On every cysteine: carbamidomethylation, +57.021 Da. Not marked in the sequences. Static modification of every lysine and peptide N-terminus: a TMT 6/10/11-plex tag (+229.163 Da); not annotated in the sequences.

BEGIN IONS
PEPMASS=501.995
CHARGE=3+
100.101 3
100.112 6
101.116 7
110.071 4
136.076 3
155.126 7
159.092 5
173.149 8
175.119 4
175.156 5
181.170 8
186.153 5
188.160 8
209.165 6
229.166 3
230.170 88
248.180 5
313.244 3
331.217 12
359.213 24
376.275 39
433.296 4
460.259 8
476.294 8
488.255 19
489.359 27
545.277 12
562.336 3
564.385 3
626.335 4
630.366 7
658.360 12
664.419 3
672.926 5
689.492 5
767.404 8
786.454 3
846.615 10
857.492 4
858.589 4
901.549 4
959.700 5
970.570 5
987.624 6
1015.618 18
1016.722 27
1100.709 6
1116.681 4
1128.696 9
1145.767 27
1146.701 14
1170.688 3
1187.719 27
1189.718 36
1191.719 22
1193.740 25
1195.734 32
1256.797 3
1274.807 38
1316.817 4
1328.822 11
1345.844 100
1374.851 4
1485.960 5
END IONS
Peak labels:
- y1, 376.275
- y2, 489.359
- y3, 846.615
- y4, 959.700
- y5, 1016.722
- y6, 1145.767
- b1, 359.213
- b2, 488.255
- b3, 545.277
- b4, 658.360
- b5, 1015.618
- b6, 1128.696
- y6-18(2+), 564.385
- a1, 331.217
- a2, 460.259
- a4, 630.366
- a5, 987.624
- a6, 1100.709
- whole tag, 230.170
Suggested sequence: EEGLKLK - 99%
Elemental formula: C60[13C]12H125N12[15N]3O18 | Monoisotopic mass: 1502.9641 Da | Matched intensity: 43% | Bonds covered: 6 of 6 | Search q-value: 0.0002 | Order taken from the database: none

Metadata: Sample source (organism): Staphylococcus aureus. Sample details: tmt mix: ticagrelor doses and temperatures (2D thermal proteome profiling). Protease used: trypsin. Mass spectrometer used: Q Exactive.